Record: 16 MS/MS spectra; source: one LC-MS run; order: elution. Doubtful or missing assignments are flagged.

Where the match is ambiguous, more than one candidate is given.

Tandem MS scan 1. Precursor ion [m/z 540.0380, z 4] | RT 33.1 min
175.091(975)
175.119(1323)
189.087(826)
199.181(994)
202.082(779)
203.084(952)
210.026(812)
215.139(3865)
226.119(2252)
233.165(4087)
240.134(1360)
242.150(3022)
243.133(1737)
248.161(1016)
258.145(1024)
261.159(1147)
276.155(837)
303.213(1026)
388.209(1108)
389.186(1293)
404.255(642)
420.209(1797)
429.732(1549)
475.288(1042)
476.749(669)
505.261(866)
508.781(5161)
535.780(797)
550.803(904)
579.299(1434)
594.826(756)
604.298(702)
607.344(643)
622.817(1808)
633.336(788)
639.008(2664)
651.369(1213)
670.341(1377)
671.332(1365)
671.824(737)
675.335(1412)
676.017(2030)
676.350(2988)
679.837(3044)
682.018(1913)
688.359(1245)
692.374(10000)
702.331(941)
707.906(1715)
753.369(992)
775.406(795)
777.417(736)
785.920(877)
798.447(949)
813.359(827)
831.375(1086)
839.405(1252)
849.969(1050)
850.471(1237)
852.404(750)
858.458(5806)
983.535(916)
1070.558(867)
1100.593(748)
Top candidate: IESEKEDLINKPDEIKEK (prob. 99%)
Bond coverage: 10 of 17
Organism: Ectocarpus siliculosus
Peak identities: 858.458 y(7), 215.139 a(2), 639.008 y(16)^3, 682.018 y(17)^3, 243.133 b(2), 429.732 y(7)^2, 850.471 y(14)^2+i, 831.375 b(7), 849.969 y(14)^2, 258.145 y(2)-18, 550.803 y(9)^2, 785.920 y(13)^2, 276.155 y(2), 813.359 b(7)-18, 535.780 parent-17^4, 1100.593 y(9), 777.417 y(13)-17^2, 607.344 y(10)^2, 404.255 y(3)

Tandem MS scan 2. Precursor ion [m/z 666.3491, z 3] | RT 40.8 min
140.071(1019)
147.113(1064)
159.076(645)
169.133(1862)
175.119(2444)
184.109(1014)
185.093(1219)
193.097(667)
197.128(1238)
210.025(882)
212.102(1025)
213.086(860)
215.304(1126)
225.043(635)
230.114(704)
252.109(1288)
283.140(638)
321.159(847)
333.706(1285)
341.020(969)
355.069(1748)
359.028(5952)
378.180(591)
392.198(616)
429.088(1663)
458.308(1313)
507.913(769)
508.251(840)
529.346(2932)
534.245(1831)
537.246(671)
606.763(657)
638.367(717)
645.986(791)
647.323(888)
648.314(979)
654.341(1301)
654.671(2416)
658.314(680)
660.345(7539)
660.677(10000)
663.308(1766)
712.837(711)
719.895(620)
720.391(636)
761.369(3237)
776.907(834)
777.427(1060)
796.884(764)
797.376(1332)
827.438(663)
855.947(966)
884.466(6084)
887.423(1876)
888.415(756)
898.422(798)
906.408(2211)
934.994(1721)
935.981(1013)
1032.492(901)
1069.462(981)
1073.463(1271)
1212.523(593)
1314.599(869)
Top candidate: QTGGTNYRPDLQHAALVR (prob. 99%)
Bond coverage: 11 of 17
Organism: Ectocarpus siliculosus
Peak identities: 660.677 parent-17^3, 660.345 parent-18^3, 884.466 y(16)^2, 761.369 b(14)-18^2, 529.346 y(5), 175.119 y(1), 934.994 y(17)^2, 797.376 b(15)-17^2, 458.308 y(4), 333.706 y(6)^2, 1073.463 b(10)-17, 777.427 y(7)-17, 212.102 b(2)-18, 855.947 y(15)^2, 1314.599 b(12)-17, 213.086 b(2)-17, 776.907 y(13)^2, 796.884 b(15)-18^2, 638.367 y(11)^2, 230.114 b(2), 537.246 b(10)-17^2, 827.438 y(14)^2, 159.076 int TG, 720.391 y(12)^2+i, 719.895 y(12)^2

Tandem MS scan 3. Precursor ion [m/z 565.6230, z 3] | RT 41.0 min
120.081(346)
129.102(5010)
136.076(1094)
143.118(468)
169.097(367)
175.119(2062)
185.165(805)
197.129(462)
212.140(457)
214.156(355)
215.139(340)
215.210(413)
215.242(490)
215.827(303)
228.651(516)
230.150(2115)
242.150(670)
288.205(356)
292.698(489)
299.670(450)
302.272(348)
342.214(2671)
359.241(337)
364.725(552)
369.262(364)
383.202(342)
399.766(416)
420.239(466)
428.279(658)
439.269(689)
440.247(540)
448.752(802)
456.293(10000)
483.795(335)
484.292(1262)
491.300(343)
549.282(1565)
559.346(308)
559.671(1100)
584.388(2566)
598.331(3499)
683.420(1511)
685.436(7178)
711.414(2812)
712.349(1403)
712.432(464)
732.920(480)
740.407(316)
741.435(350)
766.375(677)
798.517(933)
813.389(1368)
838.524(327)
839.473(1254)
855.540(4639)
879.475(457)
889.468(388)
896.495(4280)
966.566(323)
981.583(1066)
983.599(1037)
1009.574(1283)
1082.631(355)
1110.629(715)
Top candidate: QLSKDPNVTYGSVMR (prob. 90%)
Bond coverage: 5 of 14
Organism: Ectocarpus siliculosus
Peak identities: 175.119 y(1), 549.282 y(5), 712.349 y(6), 813.389 y(7), 136.076 immonium Y, 439.269 b(4)-18, 766.375 b(7)-17, 242.150 b(2), 440.247 b(4)-17, 214.156 a(2), 383.202 b(7)-18^2
Probable co-eluting peptide: VLRDNIQGITKPAIR (3+, m/z 565.34): 288.205 y(2), 359.241 y(3), 369.262 b(3), 456.293 y(4), 584.388 y(5), 598.331 b(5), 685.436 y(6), 711.414 b(6), 798.517 y(7), 839.473 b(7), 855.540 y(8), 896.495 b(8), 983.599 y(9), 1009.574 b(9), 1110.629 b(10)

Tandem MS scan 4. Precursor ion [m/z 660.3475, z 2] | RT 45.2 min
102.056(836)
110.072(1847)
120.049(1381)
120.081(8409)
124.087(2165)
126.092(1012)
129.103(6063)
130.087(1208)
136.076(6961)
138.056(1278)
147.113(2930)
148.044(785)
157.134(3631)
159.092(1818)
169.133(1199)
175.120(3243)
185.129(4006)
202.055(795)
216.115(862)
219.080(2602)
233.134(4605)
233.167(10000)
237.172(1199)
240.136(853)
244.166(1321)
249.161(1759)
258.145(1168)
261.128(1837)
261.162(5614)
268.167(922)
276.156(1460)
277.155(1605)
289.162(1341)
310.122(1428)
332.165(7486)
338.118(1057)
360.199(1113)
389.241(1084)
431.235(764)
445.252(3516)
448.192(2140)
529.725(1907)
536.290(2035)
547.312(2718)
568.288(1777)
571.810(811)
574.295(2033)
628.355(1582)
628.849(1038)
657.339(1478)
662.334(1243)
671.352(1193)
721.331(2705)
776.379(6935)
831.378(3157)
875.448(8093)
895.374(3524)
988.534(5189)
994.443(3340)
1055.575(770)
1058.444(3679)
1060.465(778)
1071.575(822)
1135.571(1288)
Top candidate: LAM(ox)IVNDGTIEK (prob. 99%)
Bond coverage: 9 of 11
Organism: Ectocarpus siliculosus
Peak identities: 875.448 y(8), 332.165 b(3), 776.379 y(7), 129.103 y(1)-18, 988.534 y(9), 185.129 b(2), 157.134 a(2), 445.252 b(4), 147.113 y(1), 547.312 y(5), 536.290 y(10)-64^2, 568.288 y(10)^2, 276.156 y(2), 1135.571 y(10), 662.334 y(6), 130.087 y(1)-17, 258.145 y(2)-18, 360.199 int M(ox)IV, 389.241 y(3), 268.167 b(3)-64, 102.056 immonium E, 1071.575 y(10)-64, 431.235 int AM(ox)IV

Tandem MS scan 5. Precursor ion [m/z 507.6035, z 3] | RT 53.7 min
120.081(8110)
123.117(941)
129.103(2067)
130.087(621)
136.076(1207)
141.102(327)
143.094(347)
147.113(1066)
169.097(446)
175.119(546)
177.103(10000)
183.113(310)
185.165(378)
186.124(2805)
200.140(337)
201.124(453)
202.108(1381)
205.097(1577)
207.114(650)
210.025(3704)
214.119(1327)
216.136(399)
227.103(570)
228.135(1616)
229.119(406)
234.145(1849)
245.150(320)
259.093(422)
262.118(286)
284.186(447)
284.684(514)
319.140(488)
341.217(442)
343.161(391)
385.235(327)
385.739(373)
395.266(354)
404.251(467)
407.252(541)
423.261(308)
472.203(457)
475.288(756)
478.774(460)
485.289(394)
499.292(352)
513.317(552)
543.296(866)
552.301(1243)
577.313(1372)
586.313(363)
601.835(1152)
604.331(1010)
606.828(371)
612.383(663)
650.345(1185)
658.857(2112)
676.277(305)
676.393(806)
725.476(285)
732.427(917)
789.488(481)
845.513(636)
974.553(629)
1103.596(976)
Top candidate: GFNVEELKEAGISK (prob. 99%)
Bond coverage: 11 of 13
Organism: Ectocarpus siliculosus
Peak identities: 177.103 a(2), 120.081 immonium F, 186.124 int NV-28, 658.857 y(12)^2, 129.103 y(1)-18, 234.145 y(2), 205.097 b(2), 214.119 int NV, 552.301 y(10)^2, 650.345 y(12)-17^2, 601.835 y(11)^2, 147.113 y(1), 604.331 y(6), 1103.596 y(10), 732.427 y(7), 543.296 y(10)-18^2, 475.288 y(5), 845.513 y(8), 974.553 y(9), 130.087 y(1)-17, 319.140 b(3), 404.251 y(4), 478.774 y(9)-18^2, 472.203 int NVEE, 201.124 int IS, 259.093 int EE, 229.119 int VE, 216.136 y(2)-18, 343.161 int NVE, 183.113 int IS-18, 423.261 y(8)^2, 262.118 int FN

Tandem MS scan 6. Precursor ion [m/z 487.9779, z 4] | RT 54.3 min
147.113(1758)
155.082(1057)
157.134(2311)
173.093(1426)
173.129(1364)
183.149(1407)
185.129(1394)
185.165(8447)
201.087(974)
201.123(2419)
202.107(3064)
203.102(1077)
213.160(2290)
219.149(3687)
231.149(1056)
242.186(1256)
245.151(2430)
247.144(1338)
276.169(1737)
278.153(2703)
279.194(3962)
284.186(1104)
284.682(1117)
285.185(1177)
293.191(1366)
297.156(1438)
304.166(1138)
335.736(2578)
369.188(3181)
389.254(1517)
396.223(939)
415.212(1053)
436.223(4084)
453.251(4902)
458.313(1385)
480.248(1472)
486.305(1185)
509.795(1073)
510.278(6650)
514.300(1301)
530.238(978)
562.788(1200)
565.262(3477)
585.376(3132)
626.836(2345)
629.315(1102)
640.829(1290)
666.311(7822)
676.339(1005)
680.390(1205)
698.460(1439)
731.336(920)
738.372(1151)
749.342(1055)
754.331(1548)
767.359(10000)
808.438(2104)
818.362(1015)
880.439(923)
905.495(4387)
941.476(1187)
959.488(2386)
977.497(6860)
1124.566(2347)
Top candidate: LAEQAERFDEMVDHMK (prob. 90%)
Bond coverage: 8 of 15
Organism: Ectocarpus siliculosus
Peak identities: 278.153 y(2), 157.134 a(2), 147.113 y(1), 754.331 y(12)^2, 185.129 b(2), 629.315 y(5), 415.212 y(3), 818.362 y(13)^2, 530.238 y(4)

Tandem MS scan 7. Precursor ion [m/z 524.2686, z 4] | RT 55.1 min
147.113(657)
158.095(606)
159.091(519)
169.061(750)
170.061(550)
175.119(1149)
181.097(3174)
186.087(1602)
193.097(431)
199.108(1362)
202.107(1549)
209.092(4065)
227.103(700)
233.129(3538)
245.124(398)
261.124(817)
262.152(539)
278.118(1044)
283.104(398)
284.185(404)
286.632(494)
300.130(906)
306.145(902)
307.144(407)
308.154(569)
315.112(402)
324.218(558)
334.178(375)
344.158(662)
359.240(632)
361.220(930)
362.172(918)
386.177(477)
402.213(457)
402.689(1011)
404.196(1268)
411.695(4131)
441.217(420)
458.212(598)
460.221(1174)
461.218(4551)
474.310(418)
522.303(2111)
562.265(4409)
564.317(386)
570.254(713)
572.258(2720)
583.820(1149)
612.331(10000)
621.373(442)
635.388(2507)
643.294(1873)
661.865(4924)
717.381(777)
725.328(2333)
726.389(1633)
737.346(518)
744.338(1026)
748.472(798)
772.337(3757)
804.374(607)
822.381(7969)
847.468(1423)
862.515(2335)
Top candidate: WRNDAEVGYRPEFLVSR (prob. 99%)
Bond coverage: 10 of 16
Organism: Ectocarpus siliculosus
Peak identities: 612.331 y(10)^2, 661.865 y(11)^2, 772.337 b(6), 572.258 b(4), 643.294 b(5), 726.389 y(12)^2, 847.468 y(7), 583.820 y(9)^2, 175.119 y(1), 278.118 b(4)-17^2, 744.338 a(6), 361.220 y(3), 717.381 y(12)-18^2, 158.095 y(1)-17, 262.152 y(2), 159.091 immonium W, 737.346 b(12)^2, 286.632 b(4)^2, 386.177 int RND, 621.373 y(5), 245.124 y(2)-17

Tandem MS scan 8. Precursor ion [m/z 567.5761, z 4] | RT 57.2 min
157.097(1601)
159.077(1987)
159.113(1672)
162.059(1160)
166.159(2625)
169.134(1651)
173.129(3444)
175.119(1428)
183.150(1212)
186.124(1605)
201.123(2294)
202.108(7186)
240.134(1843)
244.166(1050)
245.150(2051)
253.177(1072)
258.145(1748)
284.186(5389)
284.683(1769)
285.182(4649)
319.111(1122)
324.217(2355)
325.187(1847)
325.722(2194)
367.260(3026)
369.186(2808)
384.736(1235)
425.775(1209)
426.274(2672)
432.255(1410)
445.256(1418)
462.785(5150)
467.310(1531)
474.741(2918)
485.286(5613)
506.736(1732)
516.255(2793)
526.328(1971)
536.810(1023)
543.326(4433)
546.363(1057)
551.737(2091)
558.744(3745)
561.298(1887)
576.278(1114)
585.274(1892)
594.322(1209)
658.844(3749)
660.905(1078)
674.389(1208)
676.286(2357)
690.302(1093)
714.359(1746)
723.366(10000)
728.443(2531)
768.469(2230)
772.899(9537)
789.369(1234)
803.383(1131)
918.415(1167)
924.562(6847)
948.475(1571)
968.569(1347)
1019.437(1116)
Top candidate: GVTVIDM(ox)KSPISVPVGKPTLGR (prob. 90%)
Bond coverage: 8 of 21
Organism: Ectocarpus siliculosus
Peak identities: 924.562 y(9), 462.785 y(9)^2, 543.326 y(5), 728.443 y(7), 768.469 y(15)^2, 240.134 b(3)-18, 258.145 b(3), 157.097 b(2), 175.119 y(1), 660.905 y(13)^2

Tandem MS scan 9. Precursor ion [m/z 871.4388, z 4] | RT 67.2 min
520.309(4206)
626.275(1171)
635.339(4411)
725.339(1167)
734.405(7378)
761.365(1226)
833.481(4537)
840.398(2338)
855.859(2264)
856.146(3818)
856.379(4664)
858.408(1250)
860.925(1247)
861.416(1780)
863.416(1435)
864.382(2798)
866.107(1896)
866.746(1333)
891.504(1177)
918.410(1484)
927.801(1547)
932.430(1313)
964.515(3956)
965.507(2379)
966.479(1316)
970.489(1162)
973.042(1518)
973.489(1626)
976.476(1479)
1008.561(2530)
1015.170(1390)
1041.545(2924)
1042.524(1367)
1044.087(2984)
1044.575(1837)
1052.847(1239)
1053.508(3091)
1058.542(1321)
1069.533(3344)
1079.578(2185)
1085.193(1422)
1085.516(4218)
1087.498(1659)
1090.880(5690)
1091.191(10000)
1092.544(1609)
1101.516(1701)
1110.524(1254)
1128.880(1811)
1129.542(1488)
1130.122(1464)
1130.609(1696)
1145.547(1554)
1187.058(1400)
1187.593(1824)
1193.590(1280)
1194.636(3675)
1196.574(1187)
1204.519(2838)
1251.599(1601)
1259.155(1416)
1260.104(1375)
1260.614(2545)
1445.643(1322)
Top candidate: VINDNFGIKEALM(ox)TTVHAM(ox)TATQMVVDGTSKK (prob. 90%)
Bond coverage: 11 of 31
Organism: Ectocarpus siliculosus
Peak identities: 734.405 y(7), 1090.880 y(30)^3, 833.481 y(8), 635.339 y(6), 520.309 y(5), 964.515 y(9), 1260.614 b(23)^2+i, 840.398 b(23)^3, 1187.593 b(22)-17^2, 1101.516 b(20)-17^2, 1251.599 b(23)-17^2, 1145.547 b(21)^2, 976.476 y(27)^3, 1260.104 b(23)^2, 860.925 y(16)^2, 1052.847 y(29)^3, 761.365 y(21)^3

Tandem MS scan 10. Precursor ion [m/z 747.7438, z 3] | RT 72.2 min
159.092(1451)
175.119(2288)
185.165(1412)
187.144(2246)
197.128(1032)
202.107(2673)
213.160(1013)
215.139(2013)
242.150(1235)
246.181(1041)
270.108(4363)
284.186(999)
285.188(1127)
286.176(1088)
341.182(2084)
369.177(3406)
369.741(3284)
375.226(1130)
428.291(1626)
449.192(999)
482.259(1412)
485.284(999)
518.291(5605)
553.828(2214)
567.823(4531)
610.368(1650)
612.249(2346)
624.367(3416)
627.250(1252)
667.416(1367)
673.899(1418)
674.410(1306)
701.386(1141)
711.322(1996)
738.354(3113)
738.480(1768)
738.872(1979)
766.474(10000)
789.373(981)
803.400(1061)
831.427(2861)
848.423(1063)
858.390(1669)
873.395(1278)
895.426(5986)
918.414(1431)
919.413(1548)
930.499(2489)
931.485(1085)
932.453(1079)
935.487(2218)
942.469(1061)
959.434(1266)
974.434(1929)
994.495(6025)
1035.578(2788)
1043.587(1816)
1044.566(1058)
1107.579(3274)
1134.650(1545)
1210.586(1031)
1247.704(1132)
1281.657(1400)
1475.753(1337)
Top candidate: WRKPVVPGDVLVMEM(ox)ELVK (prob. 75%); WRKPVVPGDVLVM(ox)EMELVK (prob. 15%)
The peaks do not settle the modification site.
Organism: Ectocarpus siliculosus
Peak identities (best match): 766.474 b(6), 994.495 y(8), 895.426 y(7), 518.291 b(9)^2, 567.823 b(10)^2, 270.108 int PGD, 624.367 b(11)^2, 369.177 int VPGD, 1107.579 y(9), 831.427 y(7)-64, 1035.578 b(9), 930.499 y(8)-64, 1043.587 y(9)-64, 738.480 a(6), 1134.650 b(10), 159.092 immonium W, 673.899 b(12)^2, 482.259 int PGDVL, 667.416 b(5), 1475.753 y(13), 375.226 b(6)-17^2, 246.181 y(2)

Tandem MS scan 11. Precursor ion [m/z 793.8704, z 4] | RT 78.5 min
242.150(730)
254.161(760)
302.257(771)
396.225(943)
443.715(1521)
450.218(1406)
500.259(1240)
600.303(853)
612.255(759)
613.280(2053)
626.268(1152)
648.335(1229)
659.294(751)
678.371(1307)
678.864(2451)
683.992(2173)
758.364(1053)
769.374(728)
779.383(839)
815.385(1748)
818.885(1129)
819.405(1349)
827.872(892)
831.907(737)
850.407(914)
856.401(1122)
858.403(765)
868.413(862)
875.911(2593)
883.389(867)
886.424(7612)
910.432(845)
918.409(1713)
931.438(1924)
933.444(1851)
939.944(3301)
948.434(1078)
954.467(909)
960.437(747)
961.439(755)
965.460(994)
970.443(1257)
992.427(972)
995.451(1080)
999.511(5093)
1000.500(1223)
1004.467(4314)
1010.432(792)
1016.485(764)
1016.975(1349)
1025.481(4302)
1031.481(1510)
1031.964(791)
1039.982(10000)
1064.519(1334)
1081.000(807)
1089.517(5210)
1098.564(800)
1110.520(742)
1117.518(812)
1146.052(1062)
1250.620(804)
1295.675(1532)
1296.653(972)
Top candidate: GGSTGYDMAVALPGLQSGVEGDAEMFKENNK (prob. 60%); none of these (prob. 40%)
Peak identities: 1025.481 y(19)^2, 939.944 y(17)-17^2, 683.992 y(19)^3, 613.280 y(10)^2, 1016.975 y(19)-17^2, 948.434 y(17)^2, 992.427 b(11)-18, 827.872 y(15)^2, 883.389 y(16)-17^2, 910.432 y(7), 1010.432 b(11), 1016.485 y(19)-18^2, 1110.520 y(9)

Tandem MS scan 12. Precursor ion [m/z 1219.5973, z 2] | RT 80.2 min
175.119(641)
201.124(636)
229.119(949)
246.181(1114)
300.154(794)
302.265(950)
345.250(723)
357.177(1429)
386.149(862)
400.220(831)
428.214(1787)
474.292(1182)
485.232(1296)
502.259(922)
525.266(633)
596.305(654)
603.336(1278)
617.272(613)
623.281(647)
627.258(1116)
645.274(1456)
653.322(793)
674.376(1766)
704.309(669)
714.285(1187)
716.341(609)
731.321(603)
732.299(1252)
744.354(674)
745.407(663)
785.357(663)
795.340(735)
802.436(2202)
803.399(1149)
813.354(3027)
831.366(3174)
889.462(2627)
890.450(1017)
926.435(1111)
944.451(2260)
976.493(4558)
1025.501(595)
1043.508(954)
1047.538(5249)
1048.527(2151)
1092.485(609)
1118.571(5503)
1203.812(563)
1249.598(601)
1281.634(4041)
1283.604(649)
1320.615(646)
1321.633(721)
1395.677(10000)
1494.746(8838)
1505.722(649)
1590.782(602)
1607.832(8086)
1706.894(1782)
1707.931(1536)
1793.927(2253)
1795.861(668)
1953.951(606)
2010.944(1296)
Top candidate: DLAGAGC(cam)SVIVNYAASSGAAEEVVK (prob. 99%)
Bond coverage: 22 of 24
Organism: Ectocarpus siliculosus
Peak identities: 1395.677 y(14), 1494.746 y(15), 1607.832 y(16), 1118.571 y(12), 1047.538 y(11), 976.493 y(10), 1281.634 y(13), 831.366 b(9), 813.354 b(9)-18, 889.462 y(9), 944.451 b(10), 1793.927 y(18), 802.436 y(8), 428.214 b(5), 1706.894 y(17), 674.376 y(6), 645.274 b(7), 357.177 b(4), 485.232 b(6), 603.336 y(5), 732.299 b(8), 714.285 b(8)-18, 474.292 y(4), 627.258 b(7)-18, 246.181 y(2), 926.435 b(10)-18, 1043.508 b(11), 229.119 b(2), 400.220 a(5), 300.154 b(3), 345.250 y(3), 745.407 y(7), 1320.615 b(13), 201.124 a(2), 617.272 a(7), 1953.951 y(19), 1590.782 y(16)-17, 1025.501 b(11)-18

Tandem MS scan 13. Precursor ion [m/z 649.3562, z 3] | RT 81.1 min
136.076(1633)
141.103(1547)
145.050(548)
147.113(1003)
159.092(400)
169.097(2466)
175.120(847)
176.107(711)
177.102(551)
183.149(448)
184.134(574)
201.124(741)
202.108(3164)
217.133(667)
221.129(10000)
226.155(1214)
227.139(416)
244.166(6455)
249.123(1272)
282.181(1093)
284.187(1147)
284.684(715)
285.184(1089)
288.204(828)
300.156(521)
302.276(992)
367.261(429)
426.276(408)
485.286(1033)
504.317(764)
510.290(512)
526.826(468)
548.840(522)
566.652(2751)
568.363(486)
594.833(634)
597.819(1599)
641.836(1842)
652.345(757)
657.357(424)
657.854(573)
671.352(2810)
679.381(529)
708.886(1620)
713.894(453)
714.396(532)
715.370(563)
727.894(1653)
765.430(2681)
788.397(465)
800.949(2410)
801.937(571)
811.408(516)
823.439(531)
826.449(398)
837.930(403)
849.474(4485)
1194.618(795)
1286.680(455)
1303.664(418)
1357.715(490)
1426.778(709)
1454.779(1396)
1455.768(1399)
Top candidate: TFPALLDLYRHDFLPK (prob. 99%)
Bond coverage: 9 of 15
Organism: Ectocarpus siliculosus
Peak identities: 221.129 a(2), 244.166 y(2), 849.474 y(14)^2, 566.652 y(14)^3, 765.430 y(12)^2, 169.097 int PA, 800.949 y(13)^2, 136.076 immonium Y, 708.886 y(11)^2, 141.103 int PA-28, 249.123 b(2), 226.155 y(2)-18, 282.181 int PAL, 147.113 y(1), 504.317 y(4), 652.345 y(10)^2, 594.833 y(9)^2, 510.290 int PALLD, 227.139 y(2)-17

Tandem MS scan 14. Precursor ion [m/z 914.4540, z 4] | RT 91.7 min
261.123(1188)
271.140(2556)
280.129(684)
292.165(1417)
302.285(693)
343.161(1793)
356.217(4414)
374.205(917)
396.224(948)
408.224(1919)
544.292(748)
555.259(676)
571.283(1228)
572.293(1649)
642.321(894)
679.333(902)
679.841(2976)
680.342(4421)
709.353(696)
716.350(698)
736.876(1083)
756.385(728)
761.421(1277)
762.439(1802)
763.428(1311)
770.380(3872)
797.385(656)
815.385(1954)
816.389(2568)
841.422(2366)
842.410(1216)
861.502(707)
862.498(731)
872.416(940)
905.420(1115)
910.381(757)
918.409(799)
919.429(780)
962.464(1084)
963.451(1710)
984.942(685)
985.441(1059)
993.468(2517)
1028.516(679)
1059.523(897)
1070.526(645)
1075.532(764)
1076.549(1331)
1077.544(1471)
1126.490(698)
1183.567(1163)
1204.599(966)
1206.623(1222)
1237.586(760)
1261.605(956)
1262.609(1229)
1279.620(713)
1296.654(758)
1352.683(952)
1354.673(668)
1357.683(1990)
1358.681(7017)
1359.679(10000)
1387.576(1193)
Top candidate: AAQMGILAM(ox)M(ox)VHEQLSNQPYIINDLAGAAYKFN (prob. 85%); none of these (prob. 15%)
Bond coverage: 12 of 32
Organism: Ectocarpus siliculosus
Peak identities: 770.380 y(7), 271.140 b(3), 993.468 b(18)^2, 841.422 y(8), 408.224 y(3), 343.161 int IND, 572.293 b(6), 571.283 y(4), 1183.567 y(11), 985.441 b(18)-17^2+i, 872.416 b(16)^2, 374.205 int PYI, 642.321 y(5), 1296.654 y(12), 544.292 a(6), 1279.620 y(12)-17, 984.942 b(18)-17^2, 280.129 y(2), 1028.516 y(27)^3, 555.259 b(6)-17
Probable co-eluting peptide: ILELPGGALFPDDLAER (2+, m/z 913.49): 356.217 b(3), 815.385 y(7), 962.464 y(8), 1357.683 y(13)

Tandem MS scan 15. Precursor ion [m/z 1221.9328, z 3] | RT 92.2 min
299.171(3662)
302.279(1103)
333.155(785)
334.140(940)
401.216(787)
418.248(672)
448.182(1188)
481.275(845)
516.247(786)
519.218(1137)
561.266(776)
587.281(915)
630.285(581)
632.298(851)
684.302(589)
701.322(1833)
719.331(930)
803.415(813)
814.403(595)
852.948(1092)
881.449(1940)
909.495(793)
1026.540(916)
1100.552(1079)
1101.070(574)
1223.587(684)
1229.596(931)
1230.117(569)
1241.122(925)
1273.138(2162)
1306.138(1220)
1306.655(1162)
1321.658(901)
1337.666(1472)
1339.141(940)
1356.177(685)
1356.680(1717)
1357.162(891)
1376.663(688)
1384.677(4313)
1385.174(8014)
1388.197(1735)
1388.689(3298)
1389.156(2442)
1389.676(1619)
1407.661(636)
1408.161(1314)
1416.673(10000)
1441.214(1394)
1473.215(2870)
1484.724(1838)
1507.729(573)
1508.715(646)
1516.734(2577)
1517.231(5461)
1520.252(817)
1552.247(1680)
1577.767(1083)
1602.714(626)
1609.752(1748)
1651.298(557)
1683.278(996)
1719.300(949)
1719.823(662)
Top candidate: INAFDASIGTESC(cam)VM(ox)SFIVQRPITEPGFYLER (prob. 99%)
Bond coverage: 16 of 31
Organism: Ectocarpus siliculosus
Peak identities: 1416.673 y(24)^2, 1385.174 y(24)-64^2+i, 1517.231 y(26)^2+i, 1384.677 y(24)-64^2, 299.171 b(3), 1388.689 y(23)^2+i, 1473.215 y(25)^2, 1516.734 y(26)^2, 1273.138 y(21)^2, 881.449 y(7), 701.322 b(7)-18, 1609.752 y(28)^2, 1388.197 y(23)^2, 1552.247 y(27)^2, 1337.666 y(22)^2, 1441.214 y(25)-64^2, 1408.161 y(24)-17^2, 448.182 int NAFD, 852.948 y(14)^2, 1577.767 y(28)-64^2, 1683.278 y(29)^2, 334.140 int AFD, 1229.596 y(20)^2, 719.331 b(7), 1241.122 y(21)-64^2, 1026.540 y(17)^2, 1321.658 y(11), 632.298 b(6), 1520.252 y(27)-64^2, 803.415 y(13)^2, 909.495 y(15)^2, 333.155 int NAF, 561.266 b(5), 1407.661 y(24)-18^2, 814.403 b(8)-18, 1507.729 y(26)-18^2, 1651.298 y(29)-64^2

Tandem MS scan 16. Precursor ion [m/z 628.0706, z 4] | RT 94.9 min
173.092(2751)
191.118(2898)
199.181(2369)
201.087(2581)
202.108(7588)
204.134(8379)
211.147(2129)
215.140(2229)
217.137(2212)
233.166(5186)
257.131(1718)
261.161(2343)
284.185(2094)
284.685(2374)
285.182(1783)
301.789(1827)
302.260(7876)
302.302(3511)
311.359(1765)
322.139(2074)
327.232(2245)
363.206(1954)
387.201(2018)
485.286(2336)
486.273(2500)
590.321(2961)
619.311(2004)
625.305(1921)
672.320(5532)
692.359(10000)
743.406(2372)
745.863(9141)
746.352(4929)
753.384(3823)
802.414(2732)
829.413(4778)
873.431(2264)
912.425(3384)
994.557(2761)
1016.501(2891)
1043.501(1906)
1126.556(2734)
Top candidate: VAMLAVTGYLFAEQWHPLYDGK (prob. 90%)
Bond coverage: 9 of 21
Organism: Ectocarpus siliculosus
Peak identities: 692.359 y(6), 745.863 y(12)^2, 204.134 y(2), 672.320 y(11)^2, 829.413 y(7), 912.425 y(15)^2, 802.414 y(13)^2, 486.273 b(5), 743.406 b(8), 322.139 int TGY

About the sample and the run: Derived from Ectocarpus siliculosus. Experimental condition: strain: Ec32; material: histones from isolated nuclei; extract: acid-extracted histones, SDS-PAGE gel band, protease digest. Protease for the digest: trypsin. Instrument: Q Exactive HF-X (fragmentation by HCD).